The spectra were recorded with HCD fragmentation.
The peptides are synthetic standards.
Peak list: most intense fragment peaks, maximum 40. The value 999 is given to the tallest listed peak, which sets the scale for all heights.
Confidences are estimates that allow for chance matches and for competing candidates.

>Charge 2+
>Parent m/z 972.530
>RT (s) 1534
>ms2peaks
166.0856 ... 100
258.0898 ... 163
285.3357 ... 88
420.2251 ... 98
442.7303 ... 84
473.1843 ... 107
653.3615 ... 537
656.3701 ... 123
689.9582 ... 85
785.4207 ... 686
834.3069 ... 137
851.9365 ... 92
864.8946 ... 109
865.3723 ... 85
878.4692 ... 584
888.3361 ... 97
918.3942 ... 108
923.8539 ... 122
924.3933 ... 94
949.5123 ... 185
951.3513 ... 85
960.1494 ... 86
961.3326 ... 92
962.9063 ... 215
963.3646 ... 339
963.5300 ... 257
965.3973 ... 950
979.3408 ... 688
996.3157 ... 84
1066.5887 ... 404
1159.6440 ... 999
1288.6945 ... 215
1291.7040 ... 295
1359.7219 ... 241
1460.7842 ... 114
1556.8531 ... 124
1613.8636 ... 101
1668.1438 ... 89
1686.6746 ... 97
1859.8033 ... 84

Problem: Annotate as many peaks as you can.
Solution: 420.23 [int(PQPP)], 653.36 [y7], 656.37 [b6], 785.42 [b7], 851.94 [y17++], 878.47 [y9], 949.51 [y10], 963.53 [precursor-H2O++], 1066.59 [b10], 1159.64 [y12], 1288.69 [y13], 1291.70 [b12], 1359.72 [y14], 1460.78 [y15], 1556.85 [b15], 1613.86 [b16]

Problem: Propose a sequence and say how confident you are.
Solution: LKNQTAEPLAPQPPAGPSK
P(correct): 99%

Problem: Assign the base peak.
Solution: The annotation at m/z 1159.6440 is y12, which stands for the last 12 residues (PLAPQPPAGPSK), charge 1+.

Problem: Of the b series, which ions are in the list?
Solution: b6, b7, b10, b12, b15 and b16.